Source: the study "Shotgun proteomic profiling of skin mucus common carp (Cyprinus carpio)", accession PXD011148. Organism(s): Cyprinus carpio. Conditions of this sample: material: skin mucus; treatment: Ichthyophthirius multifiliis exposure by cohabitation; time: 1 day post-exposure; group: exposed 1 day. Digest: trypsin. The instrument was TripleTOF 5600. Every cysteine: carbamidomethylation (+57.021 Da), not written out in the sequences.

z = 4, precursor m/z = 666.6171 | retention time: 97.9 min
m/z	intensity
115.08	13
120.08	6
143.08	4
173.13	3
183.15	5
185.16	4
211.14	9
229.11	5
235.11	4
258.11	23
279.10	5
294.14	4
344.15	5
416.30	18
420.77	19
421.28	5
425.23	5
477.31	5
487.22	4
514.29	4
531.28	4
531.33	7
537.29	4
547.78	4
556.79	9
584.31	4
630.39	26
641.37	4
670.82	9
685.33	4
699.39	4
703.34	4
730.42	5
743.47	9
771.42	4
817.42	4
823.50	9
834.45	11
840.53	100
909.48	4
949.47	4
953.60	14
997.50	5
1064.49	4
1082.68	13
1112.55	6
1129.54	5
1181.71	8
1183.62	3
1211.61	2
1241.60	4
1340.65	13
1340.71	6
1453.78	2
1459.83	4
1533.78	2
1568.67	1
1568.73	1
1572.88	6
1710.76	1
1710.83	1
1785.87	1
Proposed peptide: AADLPNSFKFLYDVELPIVDKIR
Reliability: secure
Alternatives: -
Mods: none
Molecular formula: C125H195N29O35
Calculated mass: 2662.4370 Da
Bond coverage: 11 of 22
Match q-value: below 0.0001
Neutral mass: 2662.439 Da
Peaks accounted for: a2 at 115.08; F immonium at 120.08; b2 at 143.08; b3 at 258.11; internal YD at 279.10; internal DVE at 344.15; y3 at 416.30; y7²⁺ at 420.77; y8²⁺ at 477.31; y4-NH3 at 514.29; y4 at 531.33; y5 at 630.39; y12²⁺ at 730.42; y6 at 743.47; y7-NH3 at 823.50; y7 at 840.53; y8 at 953.60; y10 at 1181.71; y12 at 1459.83; y13 at 1572.88; b15 at 1710.83